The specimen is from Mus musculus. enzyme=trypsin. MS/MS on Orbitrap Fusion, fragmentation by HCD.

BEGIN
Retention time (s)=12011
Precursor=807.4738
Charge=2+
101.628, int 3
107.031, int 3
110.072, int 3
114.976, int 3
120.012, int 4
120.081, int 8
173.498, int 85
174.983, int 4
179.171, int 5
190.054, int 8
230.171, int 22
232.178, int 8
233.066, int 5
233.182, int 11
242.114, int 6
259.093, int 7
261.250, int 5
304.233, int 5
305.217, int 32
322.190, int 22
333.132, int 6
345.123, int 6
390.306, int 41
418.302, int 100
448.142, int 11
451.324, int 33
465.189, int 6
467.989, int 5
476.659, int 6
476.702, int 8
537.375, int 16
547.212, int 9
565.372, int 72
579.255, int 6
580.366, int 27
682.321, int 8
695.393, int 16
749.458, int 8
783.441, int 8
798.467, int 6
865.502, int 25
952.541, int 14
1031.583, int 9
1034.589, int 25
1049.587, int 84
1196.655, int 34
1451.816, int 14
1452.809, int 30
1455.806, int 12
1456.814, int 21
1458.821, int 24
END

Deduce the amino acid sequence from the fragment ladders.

Precursor (2+) at m/z 807.4738: neutral mass 1612.933 Da.

y ladder, read from the C-terminal end, beginning with water plus a proton (19.018):
y1 451.324: +432.306 = K(+304.21)
y2 580.366: +129.042 = a gap consistent with E
y3 695.393: +115.027 = D
y5 865.502: +170.109 = tentatively A + V, or G + L/I, order unknown
y6 952.541: +87.039 = S
y7 1049.587: +97.046 = P
y8 1196.655: +147.068 = F
Subtracting the last y ion from MH+: 417.29 = L/I with the terminal +304.21

The b ions, taken from the N-terminus, build up from a proton (1.007):
b1 418.302: +417.295 = L/I with the terminal +304.21
b2 565.372: +147.070 = F
b4 749.458: +184.086 = tentatively P + S, order unknown
b? 1034.589: +285.131 = tentatively E + R, or V + W, order unknown
Remainder from the last b ion to MH+ minus water: 561.34 = tentatively E + K(+304.21), order unknown

Combined: (tmtpro)-LFPS(170.109 Da)D(129.042 Da)K(tmtpro). These steps give only the mass of each gap. Leu and Ile weigh the same, so both are written L.

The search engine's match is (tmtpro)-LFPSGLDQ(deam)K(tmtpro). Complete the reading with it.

170.109 Da is GL, whose residues add up to 170.106.
129.042 Da is Q(deam), whose residues add up to 129.043.
The whole peptide comes to 1612.932 Da, against 1612.933 measured.

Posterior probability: 0.99
Fragment annotation: b1 (418.302), y7 (1049.587), b2 (565.372), a1 (390.306), y8 (1196.655), y1 (451.324), intact tag (305.217), y2 (580.366), y5 (865.502), b7 (1034.589), y3 (695.393), a2 (537.375), y6 (952.541), y7-H2O (1031.583), b4 (749.458), imm(F) (120.081), prec-H2O++ (798.467), int PSG (242.114)